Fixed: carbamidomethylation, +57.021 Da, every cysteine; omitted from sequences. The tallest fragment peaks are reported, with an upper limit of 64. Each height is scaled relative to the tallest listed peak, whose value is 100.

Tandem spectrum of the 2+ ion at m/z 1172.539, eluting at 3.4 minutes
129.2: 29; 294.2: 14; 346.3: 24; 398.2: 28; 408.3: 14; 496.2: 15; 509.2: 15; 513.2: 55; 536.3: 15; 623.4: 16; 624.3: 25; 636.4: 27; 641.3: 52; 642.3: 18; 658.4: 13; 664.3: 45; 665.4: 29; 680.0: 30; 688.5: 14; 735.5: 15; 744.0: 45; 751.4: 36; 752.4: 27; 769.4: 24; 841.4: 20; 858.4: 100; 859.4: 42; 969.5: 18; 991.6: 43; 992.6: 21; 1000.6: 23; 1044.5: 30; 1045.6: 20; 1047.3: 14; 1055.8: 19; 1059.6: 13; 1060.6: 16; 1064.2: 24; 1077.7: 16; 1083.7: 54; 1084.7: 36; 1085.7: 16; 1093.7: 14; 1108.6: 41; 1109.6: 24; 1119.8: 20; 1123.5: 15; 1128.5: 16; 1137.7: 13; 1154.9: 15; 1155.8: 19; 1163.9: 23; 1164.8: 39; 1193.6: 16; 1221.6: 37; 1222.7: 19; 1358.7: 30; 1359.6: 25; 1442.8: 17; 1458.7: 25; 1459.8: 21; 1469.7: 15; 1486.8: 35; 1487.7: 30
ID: RHNQQPTETEHQPGNEDKQA
ID confidence: very high, 99%
Formula: C94H146N34O37 | Intensity explained: 46% | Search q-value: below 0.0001 | Source protein: Hydrogenase-1 small chain (hyaA, P69739) | Residues the ladder does not order: R1-H2, P6-E8, T9-E10, P13-D17, Q19-A20
Annotation: y3 at 346.3 | y8 at 858.4 | y10 at 1123.5 | b2 at 294.2 | b3 at 408.3 | b4 at 536.3 | b5 at 664.3 | b8 at 991.6 | b10 at 1221.6 | b11 at 1358.7 | b11^2+ at 680.0 | b12 at 1486.8 | b12^2+ at 744.0 | b18^2+ at 1064.2 | b12-NH3 at 1469.7 | a1 at 129.2 | a5 at 636.4 | a10 at 1193.6 | a12 at 1458.7 | y8-NH3 or y15^2+ at 841.4 | precursor-H2O^2+ at 1163.9 | y8 M+1 at 859.4 | b8 M+1 at 992.6 | b10 M+1 at 1222.7 | b11 M+1 at 1359.6 | b12 M+1 at 1487.7

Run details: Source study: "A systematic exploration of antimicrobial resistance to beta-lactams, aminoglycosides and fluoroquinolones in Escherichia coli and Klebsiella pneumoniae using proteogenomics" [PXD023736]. Biological source: Escherichia coli. Sample conditions: material: cell pellet; medium: Mueller-Hinton II broth; time: overnight culture. Digestion was done with trypsin. These are HCD spectra acquired on Orbitrap Fusion Lumos. Fragment masses are of low resolution, good to about 0.5 m/z.